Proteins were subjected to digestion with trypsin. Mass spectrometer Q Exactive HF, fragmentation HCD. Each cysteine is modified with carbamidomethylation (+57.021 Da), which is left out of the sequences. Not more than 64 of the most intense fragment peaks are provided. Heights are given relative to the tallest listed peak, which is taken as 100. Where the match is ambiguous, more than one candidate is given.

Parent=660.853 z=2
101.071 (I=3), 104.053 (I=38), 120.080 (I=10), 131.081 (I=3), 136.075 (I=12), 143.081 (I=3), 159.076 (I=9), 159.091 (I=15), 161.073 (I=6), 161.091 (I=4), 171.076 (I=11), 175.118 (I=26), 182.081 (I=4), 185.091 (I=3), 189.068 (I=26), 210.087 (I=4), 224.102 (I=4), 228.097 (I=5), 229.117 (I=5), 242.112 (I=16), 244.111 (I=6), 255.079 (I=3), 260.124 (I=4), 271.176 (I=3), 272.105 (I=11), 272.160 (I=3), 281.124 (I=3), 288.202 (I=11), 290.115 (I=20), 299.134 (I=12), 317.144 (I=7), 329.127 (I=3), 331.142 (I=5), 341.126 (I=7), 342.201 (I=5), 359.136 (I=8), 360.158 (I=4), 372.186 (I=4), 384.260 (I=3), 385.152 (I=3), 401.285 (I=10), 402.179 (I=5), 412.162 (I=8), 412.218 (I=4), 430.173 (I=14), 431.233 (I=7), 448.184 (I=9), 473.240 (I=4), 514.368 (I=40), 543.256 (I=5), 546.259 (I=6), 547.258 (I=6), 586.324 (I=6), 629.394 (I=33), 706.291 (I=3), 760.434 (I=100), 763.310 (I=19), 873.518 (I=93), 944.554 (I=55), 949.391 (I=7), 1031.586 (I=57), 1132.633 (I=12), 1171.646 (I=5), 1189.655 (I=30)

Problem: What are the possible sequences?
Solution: MGTSAIMDLLLR (firm)

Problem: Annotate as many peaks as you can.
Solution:
| m/z | ion |
|---|---|
| 104.053 | Imm-M |
| 131.081 | internal GT-CO |
| 159.076 | internal GT |
| 161.073 | a2+ |
| 175.118 | y1+ |
| 189.068 | b2+ |
| 229.117 | internal DL |
| 242.112 | internal TSA-H2O |
| 260.124 | internal TSA |
| 271.176 | y2-NH3+ |
| 272.105 | b3-H2O+ |
| 272.160 | internal SAI |
| 288.202 | y2+ |
| 290.115 | b3+ |
| 317.144 | internal GTSA |
| 342.201 | internal DLL |
| 359.136 | b4-H2O+ |
| 360.158 | internal IMD |
| 384.260 | y3-NH3+ |
| 401.285 | y3+ |
| 430.173 | b5-H2O+ |
| 448.184 | b5+ |
| 473.240 | internal IMDL |
| 514.368 | y4+ |
| 543.256 | b6-H2O+ |
| 586.324 | y11-H2O++ |
| 629.394 | y5+ |
| 760.434 | y6+ |
| 873.518 | y7+ |
| 944.554 | y8+ |
| 1031.586 | y9+ |
| 1132.633 | y10+ |
| 1171.646 | y11-H2O+ |
| 1189.655 | y11+ |

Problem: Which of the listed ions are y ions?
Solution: y1, y2, y3, y4, y5, y6, y7, y8, y9, y10 and y11.